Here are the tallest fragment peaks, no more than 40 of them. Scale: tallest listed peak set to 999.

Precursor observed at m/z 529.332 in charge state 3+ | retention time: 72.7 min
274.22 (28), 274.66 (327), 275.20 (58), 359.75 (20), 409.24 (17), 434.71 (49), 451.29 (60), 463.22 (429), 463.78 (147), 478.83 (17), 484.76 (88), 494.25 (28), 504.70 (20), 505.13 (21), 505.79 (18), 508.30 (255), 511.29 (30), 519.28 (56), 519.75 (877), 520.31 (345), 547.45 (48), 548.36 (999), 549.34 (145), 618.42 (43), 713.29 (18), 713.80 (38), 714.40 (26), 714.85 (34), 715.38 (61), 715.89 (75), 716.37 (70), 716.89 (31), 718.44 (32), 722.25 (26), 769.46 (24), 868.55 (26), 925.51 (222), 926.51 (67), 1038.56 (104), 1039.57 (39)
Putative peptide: [TMTpro]-TTVYVGLPK[TMTpro]
P(correct): 99%
Elemental formula: C62[13C]14H126N12[15N]4O19; Backbone bonds with an ion: 5 of 8; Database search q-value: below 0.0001; Taxon: Streptomyces formicae
Identified fragments: 451.29 [y1], 548.36 [y2], 274.66 [y2^2], 718.44 [y4], 359.75 [y4^2], 769.46 [b4], 868.55 [b5], 434.71 [b5^2], 925.51 [b6], 463.22 [b6^2], 1038.56 [b7], 519.75 [b7^2], 549.34 [y2 13C], 926.51 [b6 13C], 1039.57 [b7 13C]

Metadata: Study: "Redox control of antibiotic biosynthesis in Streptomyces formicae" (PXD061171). The sample material stems from Streptomyces formicae. The sample: material: whole-cell biomass; medium: SFM agar; time: 5 days growth. Digestion enzyme: trypsin. The instrument was Orbitrap Eclipse, and the fragmentation method was CID. Fragments were measured at unit resolution, so match them within 0.5 m/z.